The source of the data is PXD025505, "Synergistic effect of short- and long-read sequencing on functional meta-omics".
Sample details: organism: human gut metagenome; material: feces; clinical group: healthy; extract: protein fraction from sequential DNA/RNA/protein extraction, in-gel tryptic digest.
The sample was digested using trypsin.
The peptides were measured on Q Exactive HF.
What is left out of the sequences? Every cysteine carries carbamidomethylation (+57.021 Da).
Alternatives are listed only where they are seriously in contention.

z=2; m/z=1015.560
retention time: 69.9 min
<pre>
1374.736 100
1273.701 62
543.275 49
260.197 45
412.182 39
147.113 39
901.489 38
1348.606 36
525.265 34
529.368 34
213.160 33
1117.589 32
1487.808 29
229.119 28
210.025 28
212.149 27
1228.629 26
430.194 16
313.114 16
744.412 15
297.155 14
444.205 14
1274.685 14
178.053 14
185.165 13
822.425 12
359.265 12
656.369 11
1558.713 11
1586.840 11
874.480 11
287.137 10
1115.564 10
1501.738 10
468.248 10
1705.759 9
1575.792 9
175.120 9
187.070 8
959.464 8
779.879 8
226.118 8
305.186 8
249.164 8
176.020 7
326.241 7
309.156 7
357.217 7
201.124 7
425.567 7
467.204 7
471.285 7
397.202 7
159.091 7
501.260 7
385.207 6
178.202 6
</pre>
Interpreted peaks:
147.11	y1
185.17	internal VI-CO
187.07	internal DA
201.12	a2
213.16	internal VI
229.12	b2
260.20	y2
326.24	internal IVI
359.27	y3
385.21	internal DGIV
444.21	b5
525.27	b6-H2O
529.37	y5
543.28	b6
656.37	b7
744.41	y14^2+
779.88	b16^2+
874.48	y8
901.49	y18^2+
1117.59	y10
1273.70	y12
1374.74	y13
1487.81	y14
1501.74	b15
Sequence: IDAGSVITGVDKTEDGIVIK [99%]
Share of listed intensity explained: 60%
Backbone bonds with an ion: 12 of 19
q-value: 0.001
Observed mass: 2029.105 Da
Stretches of unproven order: I1-D2, A3-S5, G9-V10, D11-K12, T13-D15